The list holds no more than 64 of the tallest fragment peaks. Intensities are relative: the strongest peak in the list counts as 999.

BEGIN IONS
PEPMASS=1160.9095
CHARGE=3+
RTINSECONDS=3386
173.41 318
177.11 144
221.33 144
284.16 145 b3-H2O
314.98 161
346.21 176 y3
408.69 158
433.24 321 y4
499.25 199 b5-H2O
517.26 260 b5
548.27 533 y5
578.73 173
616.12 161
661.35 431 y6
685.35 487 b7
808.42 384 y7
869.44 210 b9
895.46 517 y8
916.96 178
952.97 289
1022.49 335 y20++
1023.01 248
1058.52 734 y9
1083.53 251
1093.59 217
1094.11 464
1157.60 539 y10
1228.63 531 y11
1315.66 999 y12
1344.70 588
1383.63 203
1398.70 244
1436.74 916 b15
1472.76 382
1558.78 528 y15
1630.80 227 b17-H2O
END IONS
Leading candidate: TSLSQPAPSPTAANLPDTTASGVSAVYSFLN(deam)SQAK as its M+1 isotope, fair

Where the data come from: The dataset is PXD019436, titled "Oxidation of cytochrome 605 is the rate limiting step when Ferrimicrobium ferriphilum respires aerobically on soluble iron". The material is from Ferrimicrobium acidiphilum DSM 19497. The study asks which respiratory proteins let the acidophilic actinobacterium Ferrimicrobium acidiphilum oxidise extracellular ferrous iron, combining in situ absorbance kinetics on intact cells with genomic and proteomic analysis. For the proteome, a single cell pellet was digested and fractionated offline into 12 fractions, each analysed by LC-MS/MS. Recorded for this sample: strain: DSM 19497; material: cells. The sample was digested using trypsin. MS instrument: Orbitrap Fusion | fragmentation: HCD.